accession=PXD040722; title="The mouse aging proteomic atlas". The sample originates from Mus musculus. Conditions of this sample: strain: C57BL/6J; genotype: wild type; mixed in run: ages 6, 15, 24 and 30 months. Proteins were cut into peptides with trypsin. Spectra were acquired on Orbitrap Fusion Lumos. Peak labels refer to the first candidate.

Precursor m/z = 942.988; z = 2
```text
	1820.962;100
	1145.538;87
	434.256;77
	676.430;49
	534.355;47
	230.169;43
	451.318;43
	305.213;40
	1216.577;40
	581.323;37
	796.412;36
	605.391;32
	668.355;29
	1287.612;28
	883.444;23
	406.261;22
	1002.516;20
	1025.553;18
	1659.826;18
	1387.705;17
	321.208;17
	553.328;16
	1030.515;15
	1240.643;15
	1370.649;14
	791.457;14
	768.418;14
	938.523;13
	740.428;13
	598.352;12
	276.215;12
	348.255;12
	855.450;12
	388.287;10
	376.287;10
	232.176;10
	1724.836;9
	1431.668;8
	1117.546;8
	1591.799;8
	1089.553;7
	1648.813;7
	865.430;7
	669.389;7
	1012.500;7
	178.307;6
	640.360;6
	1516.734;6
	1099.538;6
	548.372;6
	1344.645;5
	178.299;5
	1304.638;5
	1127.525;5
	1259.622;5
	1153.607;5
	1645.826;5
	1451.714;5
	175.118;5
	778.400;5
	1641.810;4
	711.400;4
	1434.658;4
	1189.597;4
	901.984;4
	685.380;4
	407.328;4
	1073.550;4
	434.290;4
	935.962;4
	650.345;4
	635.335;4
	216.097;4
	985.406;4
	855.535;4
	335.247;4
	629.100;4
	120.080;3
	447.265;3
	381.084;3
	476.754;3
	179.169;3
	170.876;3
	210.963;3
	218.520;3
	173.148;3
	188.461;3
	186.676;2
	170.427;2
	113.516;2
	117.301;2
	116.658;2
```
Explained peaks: 1145.538 b7 | 434.256 b1 | 676.430 y4-CH4SO | 534.355 y2-CH4SO | 451.318 y1 | 305.213 tag ion | 1216.577 b8 | 581.323 b2 | 796.412 b4 | 605.391 y3-CH4SO | 668.355 b3 | 1287.612 b9 | 883.444 b5 | 406.261 a1 | 1002.516 y6 | 1025.553 y7-CH4SO | 1387.705 y10-CH4SO | 553.328 a2 | 1030.515 b6 | 1240.643 y9-CH4SO | 1370.649 b10-CH4SO | 791.457 y5-CH4SO | 768.418 a4 | 938.523 y6-CH4SO | 740.428 y4 | 598.352 y2 | 855.450 y5 | 1117.546 a7 | 1089.553 y7 | 865.430 b5-H2O | 669.389 y3 | 1012.500 b6-H2O | 640.360 a3 | 1304.638 y9 | 1127.525 b7-H2O | 1259.622 a9 | 1153.607 y8-CH4SO | 1451.714 y10 | 778.400 b4-H2O | 1434.658 b10 | 434.290 y1-NH3 | 650.345 b3-H2O | 216.097 internal-SQ | 120.080 Imm-F
Shortlist:
1. (+304.21)-EFSQSFDAAM(+15.99)K(+304.21), probability 99%
Modified residues: a TMTpro tag on the N-terminus, oxidation on M10 and a TMTpro tag on K11 | Chemical formula: C71[13C]14H131N15[15N]4O26S | Intensity explained: 69% | Backbone bonds with an ion: 10 of 10 | Protein: Ubiquitin carboxyl-terminal hydrolase isozyme L5 (Uchl5, Q9WUP7) | Position in protein: 116-126 | Neutral mass: 1883.961 Da